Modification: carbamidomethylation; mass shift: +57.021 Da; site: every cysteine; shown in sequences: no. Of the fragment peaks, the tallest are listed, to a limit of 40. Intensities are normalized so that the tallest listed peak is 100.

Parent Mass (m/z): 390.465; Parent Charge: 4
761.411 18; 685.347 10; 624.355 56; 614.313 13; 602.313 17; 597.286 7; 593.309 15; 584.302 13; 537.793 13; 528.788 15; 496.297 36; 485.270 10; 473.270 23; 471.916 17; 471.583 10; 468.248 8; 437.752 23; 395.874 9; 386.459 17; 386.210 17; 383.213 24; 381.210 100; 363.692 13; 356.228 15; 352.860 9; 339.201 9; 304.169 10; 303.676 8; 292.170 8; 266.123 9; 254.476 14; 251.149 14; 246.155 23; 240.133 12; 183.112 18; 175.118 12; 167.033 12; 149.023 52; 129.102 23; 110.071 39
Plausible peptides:
1) KQVEEALHQLHAR (0.99)
Modifications: none
Elemental formula: C67H111N23O20
Cleavages seen: 10 of 12
Protein's organism: Homo sapiens
Residues whose order the peaks leave open: K1-V3
Explained peaks: 110.07 is imm. H | 175.12 is y1 | 240.13 is b2-NH3 | 246.16 is y2 | 251.15 is internal LH | 254.48 is y6^3 | 266.12 is internal HQ | 292.17 is y7^3 | 304.17 is y5-NH3^2 | 339.20 is b3-NH3 | 356.23 is b3 | 381.21 is y6^2 | 383.21 is y3 | 386.21 is prec-NH3^4 | 386.46 is prec-NH3^4 M+1 | 437.75 is y7^2 | 468.25 is b8^2 | 473.27 is y8^2 | 485.27 is b4 | 496.30 is y4 | 528.79 is y9-H2O^2 | 537.79 is y9^2 | 593.31 is y10-H2O^2 | 597.29 is b5-NH3 | 602.31 is y10^2 | 614.31 is b5 | 624.36 is y5 | 685.35 is b6 | 761.41 is y6

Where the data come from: Organism: Homo sapiens. Fragmentation by HCD.